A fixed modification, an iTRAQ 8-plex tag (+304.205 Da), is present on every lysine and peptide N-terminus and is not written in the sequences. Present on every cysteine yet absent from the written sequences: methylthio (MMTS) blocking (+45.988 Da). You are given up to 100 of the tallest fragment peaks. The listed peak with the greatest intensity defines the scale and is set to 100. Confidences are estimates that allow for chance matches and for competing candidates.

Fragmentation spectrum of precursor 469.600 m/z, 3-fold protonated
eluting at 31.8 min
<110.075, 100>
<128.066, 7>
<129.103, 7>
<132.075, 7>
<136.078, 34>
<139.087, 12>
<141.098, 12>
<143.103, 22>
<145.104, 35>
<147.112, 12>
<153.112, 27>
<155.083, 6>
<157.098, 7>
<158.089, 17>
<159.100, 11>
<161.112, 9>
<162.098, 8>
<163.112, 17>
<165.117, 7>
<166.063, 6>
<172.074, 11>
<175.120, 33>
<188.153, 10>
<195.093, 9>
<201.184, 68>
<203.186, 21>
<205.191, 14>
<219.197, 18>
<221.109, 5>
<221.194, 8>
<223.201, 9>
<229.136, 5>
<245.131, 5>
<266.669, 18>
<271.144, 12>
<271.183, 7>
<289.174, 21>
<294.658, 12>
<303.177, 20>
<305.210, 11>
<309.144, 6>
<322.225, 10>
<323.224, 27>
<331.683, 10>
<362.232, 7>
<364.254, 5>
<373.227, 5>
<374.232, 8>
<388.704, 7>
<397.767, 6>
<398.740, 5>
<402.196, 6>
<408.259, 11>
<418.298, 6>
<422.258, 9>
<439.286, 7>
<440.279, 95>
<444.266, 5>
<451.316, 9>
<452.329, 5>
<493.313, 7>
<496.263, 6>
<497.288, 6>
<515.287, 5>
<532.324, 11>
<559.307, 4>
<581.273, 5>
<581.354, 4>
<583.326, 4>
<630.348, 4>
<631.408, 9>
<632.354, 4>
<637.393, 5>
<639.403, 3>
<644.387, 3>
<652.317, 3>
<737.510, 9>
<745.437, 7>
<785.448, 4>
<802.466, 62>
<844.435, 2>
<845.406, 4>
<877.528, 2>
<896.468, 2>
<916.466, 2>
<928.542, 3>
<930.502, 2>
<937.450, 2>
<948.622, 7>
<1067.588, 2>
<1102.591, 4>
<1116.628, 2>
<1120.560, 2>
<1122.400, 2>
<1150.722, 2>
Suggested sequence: YHGNVMLLR 0.95
Formula: C56[13C]7H103N18[15N]O15S
Bond coverage: 5 of 8
Protein: Fatty acid synthase (FASN, P49327)
Location: 2439-2447
Residues whose order the peaks leave open: Y1-H2, M6-L8
Assignments:
110.08  H immonium
136.08  Y immonium
175.12  y1
266.67  y4++
271.14  GNV internal
271.18  y2-NH3
303.18  b2++
331.68  b3++
373.23  y6++
388.70  b4++
440.28  a1
532.32  y4
631.41  y5
745.44  y6
785.45  y7-NH3
802.47  y7
1102.59  b7-NH3

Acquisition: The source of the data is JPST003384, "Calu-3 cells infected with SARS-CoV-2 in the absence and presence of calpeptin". Sample origin: Homo sapiens. Sample details: strain: Calu-3; material: cells. The sample was digested using trypsin. Acquisition instrument: TripleTOF 5600.